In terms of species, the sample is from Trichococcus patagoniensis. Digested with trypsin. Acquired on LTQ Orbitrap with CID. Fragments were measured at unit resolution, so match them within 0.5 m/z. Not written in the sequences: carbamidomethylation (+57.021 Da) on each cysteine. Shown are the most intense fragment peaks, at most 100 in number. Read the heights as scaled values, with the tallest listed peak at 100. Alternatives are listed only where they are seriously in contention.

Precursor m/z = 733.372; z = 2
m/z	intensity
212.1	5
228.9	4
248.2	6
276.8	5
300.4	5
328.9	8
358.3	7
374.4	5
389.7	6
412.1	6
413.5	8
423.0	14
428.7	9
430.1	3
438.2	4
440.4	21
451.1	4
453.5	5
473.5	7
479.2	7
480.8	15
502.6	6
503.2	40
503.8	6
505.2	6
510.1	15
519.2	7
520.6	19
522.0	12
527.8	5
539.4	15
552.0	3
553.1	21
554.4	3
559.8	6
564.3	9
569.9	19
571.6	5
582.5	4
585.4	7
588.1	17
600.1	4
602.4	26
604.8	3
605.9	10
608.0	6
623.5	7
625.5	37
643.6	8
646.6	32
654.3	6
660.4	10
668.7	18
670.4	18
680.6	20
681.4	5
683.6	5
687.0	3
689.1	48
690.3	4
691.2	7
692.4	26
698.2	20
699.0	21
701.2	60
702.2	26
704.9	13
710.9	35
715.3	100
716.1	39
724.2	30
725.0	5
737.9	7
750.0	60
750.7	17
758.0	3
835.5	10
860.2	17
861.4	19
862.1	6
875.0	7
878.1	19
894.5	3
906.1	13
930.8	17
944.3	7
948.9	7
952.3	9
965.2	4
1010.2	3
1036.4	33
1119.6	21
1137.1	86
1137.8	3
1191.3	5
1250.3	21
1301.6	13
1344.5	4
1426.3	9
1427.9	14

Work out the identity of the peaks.
328.9 = b3, 412.1 = b4-H2O, 430.1 = b4, 552.0 = y4, 588.1 = b6, 625.5 = y11++, 699.0 = b7-NH3, 724.2 = precursor-H2O++, 750.0 = y6, 860.2 = y7-H2O, 878.1 = y7, 1010.2 = b10-H2O, 1036.4 = y9, 1137.1 = y10, 1191.3 = b11, 1250.3 = y11

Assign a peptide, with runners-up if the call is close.
NTITSAQPTNYQK
Confidence: 99%

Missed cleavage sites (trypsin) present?
No missed sites.